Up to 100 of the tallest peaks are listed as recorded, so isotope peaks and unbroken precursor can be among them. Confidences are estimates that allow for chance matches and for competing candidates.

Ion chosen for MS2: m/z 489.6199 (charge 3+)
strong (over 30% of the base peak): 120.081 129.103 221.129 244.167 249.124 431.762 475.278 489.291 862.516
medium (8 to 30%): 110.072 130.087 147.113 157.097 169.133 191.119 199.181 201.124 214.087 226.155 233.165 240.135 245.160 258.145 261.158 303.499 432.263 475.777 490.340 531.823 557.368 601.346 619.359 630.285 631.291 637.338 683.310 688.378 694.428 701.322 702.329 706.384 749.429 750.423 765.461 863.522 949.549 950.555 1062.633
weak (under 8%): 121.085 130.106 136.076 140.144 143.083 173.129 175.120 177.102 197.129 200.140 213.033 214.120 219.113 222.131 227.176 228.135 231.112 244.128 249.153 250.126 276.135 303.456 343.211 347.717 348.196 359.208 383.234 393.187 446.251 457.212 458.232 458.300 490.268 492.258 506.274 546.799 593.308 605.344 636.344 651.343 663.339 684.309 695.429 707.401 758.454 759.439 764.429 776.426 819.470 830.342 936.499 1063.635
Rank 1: GVTFISPAHVTLPK - 0.90
Modifications: none | Chemical formula: C69H111N17O18 | Calculated monoisotopic mass: 1465.8293 Da | Measured neutral mass: 1465.838 Da | Stretches of unproven order: G1-V2, T11-L12
Interpreted peaks:
110.072  imm H
120.081  imm F
121.085  imm F iso1
129.103  a2
130.087  y1-NH3
130.106  a2 iso1
147.113  y1
157.097  b2
173.129  int(VT-CO)
201.124  int(VT)
221.129  int(TF-CO)
222.131  int(TF-CO) iso1
226.155  y2-H2O
231.112  int(TF-H2O)
233.165  int(FI-CO)
240.135  b3-H2O
244.167  y2
249.124  int(TF)
250.126  int(TF) iso1
258.145  b3
261.158  int(FI)
347.717  y6 2+
348.196  int(VTF)
383.234  y7 2+
393.187  int(SPAH)
431.762  y8 2+
432.263  y8 2+ iso1
458.300  y4
475.278  y9 2+
475.777  y9 2+ iso1
506.274  int(PAHVT)
531.823  y10 2+
546.799  b11-H2O 2+
557.368  y5
619.359  int(PAHVTL)
694.428  y6
695.429  y6 iso1
765.461  y7
862.516  y8
863.522  y8 iso1
949.549  y9
950.555  y9 iso1
1062.633  y10
1063.635  y10 iso1

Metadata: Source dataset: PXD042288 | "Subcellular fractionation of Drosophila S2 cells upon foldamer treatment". Origin (species): Drosophila melanogaster. Conditions of this sample: material: cultured cells; medium: Schneider's Drosophila medium; time: 48 h. The proteins were cleaved with trypsin. Setup: Q Exactive HF, HCD.